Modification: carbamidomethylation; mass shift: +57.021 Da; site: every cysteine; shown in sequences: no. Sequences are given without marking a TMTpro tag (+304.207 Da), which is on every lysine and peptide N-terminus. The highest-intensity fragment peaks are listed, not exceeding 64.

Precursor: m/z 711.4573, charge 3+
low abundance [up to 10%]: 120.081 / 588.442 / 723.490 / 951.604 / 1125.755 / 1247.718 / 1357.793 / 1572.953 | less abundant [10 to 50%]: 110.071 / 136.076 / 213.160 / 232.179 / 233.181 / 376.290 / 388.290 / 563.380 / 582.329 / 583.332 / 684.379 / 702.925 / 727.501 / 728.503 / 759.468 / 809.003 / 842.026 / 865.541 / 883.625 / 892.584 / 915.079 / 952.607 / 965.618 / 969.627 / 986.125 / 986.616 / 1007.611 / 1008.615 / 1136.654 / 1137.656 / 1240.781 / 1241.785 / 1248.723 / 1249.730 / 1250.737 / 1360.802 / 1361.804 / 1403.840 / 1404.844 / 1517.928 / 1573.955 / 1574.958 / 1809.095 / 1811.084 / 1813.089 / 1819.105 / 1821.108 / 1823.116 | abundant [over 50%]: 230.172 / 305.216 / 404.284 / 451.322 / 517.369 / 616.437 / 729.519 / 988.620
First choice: VLVLYDEIKK
Est. probability: 0.50
Close rivals: VLVLYDELKK - 0.50
Leucine and isoleucine cannot be told apart here.
Precursor neutral mass: 2131.350 Da
Assignments (top candidate): 404.284 -> b1 | 451.322 -> y1 | 517.369 -> b2 | 616.437 -> b3 | 305.216 -> intact tag | 729.519 -> b4 | 376.290 -> a1 | 883.625 -> y2 | 1007.611 -> b6 | 1250.737 -> b8 iso1 | 1249.730 -> b8 | 563.380 -> y4++ | 136.076 -> Imm-Y | 1136.654 -> b7 | 1241.785 -> y5 iso1 | 1240.781 -> y5 | 1403.840 -> y6 | 892.584 -> b5 | 1125.755 -> y4 | 588.442 -> a3

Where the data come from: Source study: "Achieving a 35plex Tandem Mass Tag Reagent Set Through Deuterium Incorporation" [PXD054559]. The sample derives from Homo sapiens. Conditions of this sample: material: cells. The proteins were cleaved with trypsin. How were the ions fragmented? By HCD.